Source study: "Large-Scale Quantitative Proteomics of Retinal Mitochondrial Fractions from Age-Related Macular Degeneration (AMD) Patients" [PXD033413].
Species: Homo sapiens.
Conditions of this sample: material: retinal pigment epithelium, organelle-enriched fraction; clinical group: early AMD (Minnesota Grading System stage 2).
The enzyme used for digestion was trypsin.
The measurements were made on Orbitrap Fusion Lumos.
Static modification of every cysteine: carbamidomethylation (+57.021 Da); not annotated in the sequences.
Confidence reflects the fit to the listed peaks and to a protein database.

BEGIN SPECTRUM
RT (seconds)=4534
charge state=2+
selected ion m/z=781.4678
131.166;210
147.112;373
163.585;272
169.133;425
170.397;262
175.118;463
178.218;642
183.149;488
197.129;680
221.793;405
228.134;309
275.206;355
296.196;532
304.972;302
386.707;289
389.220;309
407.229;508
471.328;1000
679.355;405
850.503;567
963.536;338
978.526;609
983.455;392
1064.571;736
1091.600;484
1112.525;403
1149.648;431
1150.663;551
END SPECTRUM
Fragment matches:
  147.112 y1
  197.129 b2-18
  275.206 y2
  296.196 b3-18
  471.328 y4
  850.503 y7
  978.526 b9
  1091.600 b10
  1149.648 y10
Matches:
* ITVVDALHEIPVKK	strong
Formula: C72H124N18O20; Calculated mass: 1560.9239 Da; Share of listed intensity explained: 39%; Backbone bonds with an ion: 6 of 13; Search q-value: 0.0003; Source protein: Insulin-like growth factor-binding protein 7 (IGFBP7, Q16270); Protein's organism: Homo sapiens; Precursor neutral mass: 1560.921 Da